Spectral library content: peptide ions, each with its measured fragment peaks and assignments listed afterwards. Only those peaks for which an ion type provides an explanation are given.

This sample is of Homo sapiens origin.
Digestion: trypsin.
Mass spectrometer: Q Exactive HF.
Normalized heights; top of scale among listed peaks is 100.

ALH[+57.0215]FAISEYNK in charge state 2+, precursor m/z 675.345
110.072 13 Imm-H
120.081 15 Imm-F
129.102 100 y_1-H2O
130.086 35 y_1-NH3
136.076 84 Imm-Y
147.113 42 y_1
157.134 7 a_2
199.072 6 internal SE-H2O
201.124 28 internal IS
217.082 14 internal SE
243.146 6 y_2-H2O
244.129 27 y_2-NH3
261.156 50 y_2
278.114 7 internal YN
308.172 6 internal LH[+57.0215]
314.161 8 internal H[+57.0215]F-CO
342.156 17 internal H[+57.0215]F
361.198 28 b_3-H2O
379.209 75 b_3
407.193 7 y_3-NH3
413.193 6 internal H[+57.0215]FA
424.220 21 y_3
498.282 16 a_4
526.278 58 b_4
553.263 6 y_4
569.319 8 a_5
574.772 5 y_9-NH3^2
583.286 26 y_9^2
597.315 65 b_5
640.290 14 y_5
682.404 17 a_6
710.399 48 b_6
779.421 19 b_7-H2O
797.430 19 b_7
824.415 19 y_7
898.477 7 a_8
908.463 29 b_8-H2O
926.475 36 b_8
971.484 17 y_8
1061.539 11 a_9
1089.536 19 b_9
1203.577 6 b_10
P(correct): 0.85